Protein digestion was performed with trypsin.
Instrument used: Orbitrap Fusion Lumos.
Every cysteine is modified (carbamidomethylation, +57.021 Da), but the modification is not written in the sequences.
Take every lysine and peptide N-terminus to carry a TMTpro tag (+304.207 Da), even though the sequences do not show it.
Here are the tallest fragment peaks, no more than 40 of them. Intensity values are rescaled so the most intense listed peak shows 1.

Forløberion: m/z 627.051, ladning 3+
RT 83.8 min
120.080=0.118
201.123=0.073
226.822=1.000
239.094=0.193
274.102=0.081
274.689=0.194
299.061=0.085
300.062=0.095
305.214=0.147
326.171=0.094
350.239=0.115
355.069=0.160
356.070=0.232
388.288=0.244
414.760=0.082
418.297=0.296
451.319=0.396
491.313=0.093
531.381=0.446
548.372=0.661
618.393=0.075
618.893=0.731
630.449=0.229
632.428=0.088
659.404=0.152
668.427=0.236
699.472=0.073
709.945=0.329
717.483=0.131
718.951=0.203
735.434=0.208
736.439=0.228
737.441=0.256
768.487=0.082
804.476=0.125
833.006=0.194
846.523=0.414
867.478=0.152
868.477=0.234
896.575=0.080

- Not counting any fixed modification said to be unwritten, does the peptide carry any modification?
  Modifications to report: none.

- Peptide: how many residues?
  The peptide is 12 residues long.

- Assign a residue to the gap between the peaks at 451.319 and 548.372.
  Peak-to-peak difference 97.053; matches proline (P), residue mass 97.053.

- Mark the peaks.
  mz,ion
548.372,y2
531.381,b2
846.523,b5
451.319,y1
418.297,b1
630.449,b3
274.689,y2^2
659.404,y3-18
305.214,whole tag
717.483,b4
326.171,internal-VEP
699.472,b4-18

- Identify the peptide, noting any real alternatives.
  LLVSELSGVEPK
Certainty: 99%